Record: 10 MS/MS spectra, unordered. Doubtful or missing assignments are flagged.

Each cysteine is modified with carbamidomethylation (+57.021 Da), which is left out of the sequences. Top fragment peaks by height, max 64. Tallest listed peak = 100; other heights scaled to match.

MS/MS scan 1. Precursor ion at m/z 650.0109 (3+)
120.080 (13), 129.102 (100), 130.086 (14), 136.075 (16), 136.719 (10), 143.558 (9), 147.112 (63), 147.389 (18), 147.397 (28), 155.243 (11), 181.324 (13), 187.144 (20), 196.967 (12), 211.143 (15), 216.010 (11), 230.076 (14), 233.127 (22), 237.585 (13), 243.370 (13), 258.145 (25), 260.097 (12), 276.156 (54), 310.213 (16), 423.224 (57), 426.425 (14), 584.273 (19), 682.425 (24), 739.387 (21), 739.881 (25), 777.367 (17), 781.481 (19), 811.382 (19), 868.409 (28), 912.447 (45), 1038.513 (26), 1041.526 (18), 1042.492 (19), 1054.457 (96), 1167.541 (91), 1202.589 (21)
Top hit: KITEPLVLGEGPHWDEK
Conf.: 90%
Fragment matches: y1-H2O (129.102), y9 (1054.457), y10 (1167.541), y1 (147.112), y2 (276.156), y2-H2O (258.145), b7 (781.481), y10++ (584.273), internal PLV (310.213), internal PL (211.143), y1-NH3 (130.086)

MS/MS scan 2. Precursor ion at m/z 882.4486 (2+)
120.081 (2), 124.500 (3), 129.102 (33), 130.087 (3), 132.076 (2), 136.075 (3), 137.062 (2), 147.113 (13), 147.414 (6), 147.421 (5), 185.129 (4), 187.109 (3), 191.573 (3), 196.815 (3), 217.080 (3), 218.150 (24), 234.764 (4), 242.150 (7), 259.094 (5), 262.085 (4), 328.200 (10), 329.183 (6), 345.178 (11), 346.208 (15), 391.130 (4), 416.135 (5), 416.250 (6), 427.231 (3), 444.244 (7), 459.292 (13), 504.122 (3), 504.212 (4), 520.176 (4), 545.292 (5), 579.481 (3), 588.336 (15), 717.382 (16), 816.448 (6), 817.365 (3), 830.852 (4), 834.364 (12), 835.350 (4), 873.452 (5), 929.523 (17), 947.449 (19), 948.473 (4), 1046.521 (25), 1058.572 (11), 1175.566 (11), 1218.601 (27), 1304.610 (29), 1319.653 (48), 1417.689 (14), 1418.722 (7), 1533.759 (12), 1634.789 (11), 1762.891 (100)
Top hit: KTDVTCELVEELQAK picked at isotope +1
Conf.: 99%
Fragment matches: prec (1762.891), y11 (1319.653), y1-H2O (129.102), b11 (1304.610), y10 (1218.601), b9 (1046.521), y2 (218.150), b8 (947.449), y8 (929.523), y6 (717.382), y3 (346.208), y5 (588.336), b12 (1417.689), y1 (147.113), y4 (459.292), b7 (834.364), y13 (1533.759), b3 (345.178), y14 (1634.789), y9 (1058.572), b10 (1175.566), y3-H2O (328.200), b4 (444.244), internal LQ (242.150), y12 (1418.722), a4 (416.250), y3-NH3 (329.183), y7 (816.448), internal EE (259.094), b5 (545.292), internal TCE (391.130), internal TCEL (504.212), internal TC (262.085), y1-NH3 (130.087), internal TD (217.080)

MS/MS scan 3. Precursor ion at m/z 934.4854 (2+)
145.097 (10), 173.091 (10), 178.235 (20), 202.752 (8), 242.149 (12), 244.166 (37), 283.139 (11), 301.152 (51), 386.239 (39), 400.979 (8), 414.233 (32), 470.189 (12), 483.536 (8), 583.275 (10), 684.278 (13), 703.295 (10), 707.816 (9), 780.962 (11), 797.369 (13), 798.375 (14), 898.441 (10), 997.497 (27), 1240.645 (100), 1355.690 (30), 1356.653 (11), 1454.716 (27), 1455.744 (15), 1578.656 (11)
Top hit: TAAGIVDPAN(+0.98)GEIVVTDPK
Conf.: 65%
Alternative assignments: something unlisted (35%)
Fragment matches: y12 (1240.645), b4 (301.152), a5 (386.239), y2 (244.166), b5 (414.233), y13 (1355.690), y14 (1454.716), internal PAN(+0.98)GE (470.189), internal AGI (242.149), b4-H2O (283.139), internal PAN(+0.98)GEI (583.275), a2 (145.097), b2 (173.091)

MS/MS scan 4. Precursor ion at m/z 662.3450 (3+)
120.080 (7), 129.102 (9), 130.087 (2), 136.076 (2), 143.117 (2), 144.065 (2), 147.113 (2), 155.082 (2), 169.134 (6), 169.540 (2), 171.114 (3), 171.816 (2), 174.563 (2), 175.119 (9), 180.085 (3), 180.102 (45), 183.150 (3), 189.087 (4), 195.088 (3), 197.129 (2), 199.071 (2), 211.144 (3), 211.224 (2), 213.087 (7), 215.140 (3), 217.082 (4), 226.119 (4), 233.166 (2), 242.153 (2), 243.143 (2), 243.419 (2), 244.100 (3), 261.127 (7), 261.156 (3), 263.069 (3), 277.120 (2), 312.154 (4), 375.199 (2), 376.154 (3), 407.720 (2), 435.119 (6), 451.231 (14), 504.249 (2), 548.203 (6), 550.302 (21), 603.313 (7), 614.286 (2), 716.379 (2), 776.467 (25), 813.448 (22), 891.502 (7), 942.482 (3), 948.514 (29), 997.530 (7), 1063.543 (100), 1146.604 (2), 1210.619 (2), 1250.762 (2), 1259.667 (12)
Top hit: DTIEDINKIEPLVENNK picked at isotope +1
Conf.: 85%
Alternative assignments: something unlisted (15%)
Fragment matches: y7 (813.448), y1-H2O (129.102), y5 (603.313), b3-H2O (312.154), b2 (217.082), a2 (189.087), y8 (942.482), y2 (261.156), y1 (147.113), y3 (375.199), b2-H2O (199.071), y1-NH3 (130.087)

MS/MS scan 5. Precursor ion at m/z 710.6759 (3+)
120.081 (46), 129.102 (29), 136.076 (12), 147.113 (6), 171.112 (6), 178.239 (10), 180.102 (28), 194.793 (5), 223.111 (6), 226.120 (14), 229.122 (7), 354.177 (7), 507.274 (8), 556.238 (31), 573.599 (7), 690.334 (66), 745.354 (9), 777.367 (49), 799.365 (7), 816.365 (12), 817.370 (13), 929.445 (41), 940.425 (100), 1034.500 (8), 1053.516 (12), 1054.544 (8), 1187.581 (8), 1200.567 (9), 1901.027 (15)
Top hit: LM(+15.99)PQQSDIFLYSPTEESK picked at isotope +1
Conf.: 80%
Alternative assignments: LMP(+15.99)QQSDIFLYSPTEESK picked at isotope +1 (10%)
Fragment matches, assuming the first: y8 (940.425), y6 (690.334), y7 (777.367), imm(F) (120.081), b8 (929.445), internal PQQSD (556.238), y1-H2O (129.102), internal PQ (226.120), b7 isotope (817.370), y9 (1053.516), b7 (816.365), imm(Y) (136.076), y10 (1200.567), internal PQQ (354.177), y1 (147.113)

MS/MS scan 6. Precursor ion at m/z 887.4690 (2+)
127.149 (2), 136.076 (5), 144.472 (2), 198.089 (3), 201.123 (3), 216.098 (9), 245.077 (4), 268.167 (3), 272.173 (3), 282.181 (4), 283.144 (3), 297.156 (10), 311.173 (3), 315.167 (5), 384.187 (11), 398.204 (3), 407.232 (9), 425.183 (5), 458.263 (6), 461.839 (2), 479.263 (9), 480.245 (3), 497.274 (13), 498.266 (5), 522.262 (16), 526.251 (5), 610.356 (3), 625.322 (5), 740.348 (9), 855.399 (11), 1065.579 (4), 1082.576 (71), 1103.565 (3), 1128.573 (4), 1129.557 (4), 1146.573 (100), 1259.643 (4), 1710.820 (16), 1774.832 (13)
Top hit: LSVNTIPGIEEVN(+0.98)M(+15.99)IK
Conf.: 90%
Fragment matches: y10 (1146.573), y10-CH4SO (1082.576), y4 (522.262), b5-H2O (497.274), internal VNT-H2O (297.156), y3 (407.232), internal NT (216.098), y4-CH4SO (458.263), internal PGIEEV (625.322), internal VNT (315.167), internal PGIEE (526.251), y11 (1259.643), y10-H2O (1128.573), b3-H2O (282.181), y10-NH3 (1129.557), internal NT-H2O (198.089), b6-H2O (610.356), b2 (201.123), internal IPG (268.167)

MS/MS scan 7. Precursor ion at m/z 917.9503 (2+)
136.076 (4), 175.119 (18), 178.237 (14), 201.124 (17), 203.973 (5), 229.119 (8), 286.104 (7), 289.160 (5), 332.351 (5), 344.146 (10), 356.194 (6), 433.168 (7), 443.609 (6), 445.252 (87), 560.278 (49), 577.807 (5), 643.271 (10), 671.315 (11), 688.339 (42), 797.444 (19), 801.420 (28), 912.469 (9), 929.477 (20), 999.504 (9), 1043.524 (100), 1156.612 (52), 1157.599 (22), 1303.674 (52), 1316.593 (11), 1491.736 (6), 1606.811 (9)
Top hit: VEDSTFLNQLQN(+0.98)GVNR
Conf.: 98%
Fragment matches: y9 (1043.524), y4 (445.252), y10 (1156.612), y11 (1303.674), y5 (560.278), y6 (688.339), y7 (801.420), y8 (929.477), y1 (175.119), a2 (201.124), y6-NH3 (671.315), b3 (344.146), b2 (229.119), internal LNQ (356.194), y13 (1491.736), y2 (289.160)

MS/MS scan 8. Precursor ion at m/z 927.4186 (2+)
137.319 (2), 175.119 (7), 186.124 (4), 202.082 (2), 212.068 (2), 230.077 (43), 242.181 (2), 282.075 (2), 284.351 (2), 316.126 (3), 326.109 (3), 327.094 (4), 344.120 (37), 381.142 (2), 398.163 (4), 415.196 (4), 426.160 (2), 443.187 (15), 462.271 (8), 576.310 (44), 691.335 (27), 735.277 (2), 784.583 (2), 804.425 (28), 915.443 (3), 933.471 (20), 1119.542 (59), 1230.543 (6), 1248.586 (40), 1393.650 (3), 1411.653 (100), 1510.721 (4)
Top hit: DNNVYEWELN(+0.98)NSSIR
Conf.: 95%
Fragment matches: y11 (1411.653), y9 (1119.542), y5 (576.310), b2 (230.077), y10 (1248.586), b3 (344.120), y7 (804.425), y6 (691.335), y8 (933.471), b4 (443.187), y4 (462.271), y1 (175.119), b3-NH3 (327.094), y12 (1510.721), a4 (415.196), y8-H2O (915.443), a3 (316.126), y11-H2O (1393.650), b3-H2O (326.109), a2 (202.082), b4-NH3 (426.160), b2-H2O (212.068)

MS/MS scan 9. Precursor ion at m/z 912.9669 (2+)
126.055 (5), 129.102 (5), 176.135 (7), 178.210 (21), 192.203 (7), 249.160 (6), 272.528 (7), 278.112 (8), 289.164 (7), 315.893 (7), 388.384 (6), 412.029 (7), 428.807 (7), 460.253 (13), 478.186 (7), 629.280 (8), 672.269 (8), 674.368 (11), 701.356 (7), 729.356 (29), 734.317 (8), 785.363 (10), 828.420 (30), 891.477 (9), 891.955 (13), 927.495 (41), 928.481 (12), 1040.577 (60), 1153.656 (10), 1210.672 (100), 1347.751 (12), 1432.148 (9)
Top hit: (+43.01)-YAAEHGIIVVGPDTSPR
Conf.: 85%
Alternative assignments: something unlisted (15%)
Fragment matches: y12 (1210.672), y10 (1040.577), y9 (927.495), y8 (828.420), y7 (729.356), y4 (460.253), y13 (1347.751), y13++ (674.368), b7 (785.363), y11 (1153.656), b2 (278.112), b6 (672.269), b4 (478.186)

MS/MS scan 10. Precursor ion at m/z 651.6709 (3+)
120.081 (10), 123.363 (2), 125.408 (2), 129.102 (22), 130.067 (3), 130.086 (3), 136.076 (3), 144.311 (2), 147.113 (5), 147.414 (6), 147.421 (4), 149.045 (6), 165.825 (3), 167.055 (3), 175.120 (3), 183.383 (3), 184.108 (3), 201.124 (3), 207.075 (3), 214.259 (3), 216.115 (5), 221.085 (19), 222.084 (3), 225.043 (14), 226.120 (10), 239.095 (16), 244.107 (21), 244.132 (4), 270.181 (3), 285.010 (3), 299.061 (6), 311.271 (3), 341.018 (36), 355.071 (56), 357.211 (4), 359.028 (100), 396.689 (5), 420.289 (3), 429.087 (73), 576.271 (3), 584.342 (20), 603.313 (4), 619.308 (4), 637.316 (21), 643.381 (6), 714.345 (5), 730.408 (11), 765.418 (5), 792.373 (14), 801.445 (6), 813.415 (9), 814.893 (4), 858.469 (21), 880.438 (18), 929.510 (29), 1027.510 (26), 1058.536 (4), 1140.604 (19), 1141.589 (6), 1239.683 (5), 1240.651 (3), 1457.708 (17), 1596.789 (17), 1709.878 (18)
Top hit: DKLN(+0.98)NQVLFDKPTYEK
Conf.: 50%
Alternative assignments: DKLNN(+0.98)QVLFDKPTYEK (40%); DKLNNQ(+0.98)VLFDKPTYEK (5%)
Fragment matches, assuming the first: y8 (1027.510), y1-H2O (129.102), y5 (637.316), y9 (1140.604), y14 (1709.878), y7 (880.438), y13 (1596.789), imm(F) (120.081), b2-H2O (226.120), b7 (813.415), b6 (714.345), y1 (147.113), y10 (1239.683), y6 (765.418), b2 (244.132), b3 (357.211), y5-H2O (619.308), y2-NH3++ (130.067), y1-NH3 (130.086), imm(Y) (136.076)

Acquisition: The study's record names Spodoptera frugiperda and Trichoplusia ni. The digest was prepared with trypsin. Fragment peaks have been charge-reduced to 1+ wherever their charge could be determined.